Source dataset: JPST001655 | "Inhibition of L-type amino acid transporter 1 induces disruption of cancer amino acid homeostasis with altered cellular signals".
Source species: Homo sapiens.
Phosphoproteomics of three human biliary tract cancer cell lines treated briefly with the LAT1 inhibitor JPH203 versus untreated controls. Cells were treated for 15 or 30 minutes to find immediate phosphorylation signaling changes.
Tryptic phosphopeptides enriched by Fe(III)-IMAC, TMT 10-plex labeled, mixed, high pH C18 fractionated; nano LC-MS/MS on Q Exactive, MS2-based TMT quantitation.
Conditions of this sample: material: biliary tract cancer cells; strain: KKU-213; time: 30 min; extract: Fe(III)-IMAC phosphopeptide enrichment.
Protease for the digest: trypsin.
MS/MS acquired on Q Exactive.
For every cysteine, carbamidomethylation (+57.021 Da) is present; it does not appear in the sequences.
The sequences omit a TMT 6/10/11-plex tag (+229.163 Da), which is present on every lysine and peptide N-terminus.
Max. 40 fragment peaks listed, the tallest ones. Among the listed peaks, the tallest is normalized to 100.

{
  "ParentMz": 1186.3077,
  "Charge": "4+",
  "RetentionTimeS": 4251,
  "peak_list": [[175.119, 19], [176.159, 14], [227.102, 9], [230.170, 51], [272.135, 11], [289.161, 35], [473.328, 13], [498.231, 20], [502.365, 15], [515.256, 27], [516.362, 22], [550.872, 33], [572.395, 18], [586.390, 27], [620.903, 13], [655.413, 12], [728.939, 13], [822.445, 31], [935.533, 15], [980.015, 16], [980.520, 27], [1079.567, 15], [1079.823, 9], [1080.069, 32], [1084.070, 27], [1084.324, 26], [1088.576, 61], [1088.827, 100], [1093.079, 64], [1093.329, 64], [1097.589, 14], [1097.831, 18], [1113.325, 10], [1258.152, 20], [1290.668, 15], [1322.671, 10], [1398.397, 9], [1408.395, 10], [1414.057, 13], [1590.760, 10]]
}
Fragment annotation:
ion	m/z
y1	175.12
y2	289.16
y4	515.26
y7	822.45
y8	935.53
y11	1290.67
y17++	980.02
y19++	1079.57
b3++	516.36
y2-NH3	272.14
y4-NH3	498.23
b4-H3PO4++	550.87
b5-H3PO4++	586.39
tag ion	230.17
y17++ isotope	980.52
y19++ isotope	1080.07
Best hit: SKKS(ph)AS(ph)S(ph)ES(ph)EAENLEAQPQSTVRPEEIPPIPENR
Certainty: 0.50
Also possible: S(ph)KKSAS(ph)S(ph)ES(ph)EAENLEAQPQSTVRPEEIPPIPENR 0.20
Neutral mass: 4741.202 Da